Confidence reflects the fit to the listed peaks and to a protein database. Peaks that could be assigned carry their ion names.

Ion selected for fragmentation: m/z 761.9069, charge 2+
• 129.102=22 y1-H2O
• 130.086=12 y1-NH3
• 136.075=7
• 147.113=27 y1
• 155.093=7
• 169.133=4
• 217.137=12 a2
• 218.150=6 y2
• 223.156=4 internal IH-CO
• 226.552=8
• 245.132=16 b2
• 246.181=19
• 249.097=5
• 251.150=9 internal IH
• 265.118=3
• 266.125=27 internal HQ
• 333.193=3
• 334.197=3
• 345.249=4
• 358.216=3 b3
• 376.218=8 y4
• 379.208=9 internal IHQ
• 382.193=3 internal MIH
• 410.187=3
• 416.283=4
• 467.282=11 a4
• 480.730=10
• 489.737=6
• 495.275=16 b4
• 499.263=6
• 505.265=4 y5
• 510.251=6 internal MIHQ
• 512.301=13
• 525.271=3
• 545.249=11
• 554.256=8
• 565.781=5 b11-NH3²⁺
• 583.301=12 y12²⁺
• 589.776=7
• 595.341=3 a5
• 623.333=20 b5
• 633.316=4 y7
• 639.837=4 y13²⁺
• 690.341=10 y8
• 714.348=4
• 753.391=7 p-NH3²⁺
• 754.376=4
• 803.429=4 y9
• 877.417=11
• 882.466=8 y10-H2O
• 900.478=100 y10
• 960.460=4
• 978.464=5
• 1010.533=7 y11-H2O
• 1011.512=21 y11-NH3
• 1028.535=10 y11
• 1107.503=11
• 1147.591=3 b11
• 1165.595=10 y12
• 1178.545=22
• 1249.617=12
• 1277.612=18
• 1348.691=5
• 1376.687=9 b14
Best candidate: IMIHQPLGGAEGTAK
P(correct): 99%
Alternatives: none found
PTMs: none | Calculated monoisotopic mass: 1521.7973 Da | Bond coverage: 11 of 14 | Taxon: Fervidobacterium pennivorans | Neutral mass: 1521.799 Da
Further peaks fit a co-eluting peptide: NRLDSAGYTEAVVK (2+), giving y2 246.181, y3 345.249, y4 416.283, b4 499.263, b7 714.348, b8 877.417, b9 978.464, b10 1107.503, b11 1178.545, b12 1277.612

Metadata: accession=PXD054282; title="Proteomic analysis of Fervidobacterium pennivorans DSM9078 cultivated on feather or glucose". The sample originates from Fervidobacterium pennivorans DSM 9078. Sample details: strain: DSM 9078; genome: CP003260. Cleaved with trypsin. The instrument used was Orbitrap Exploris 480.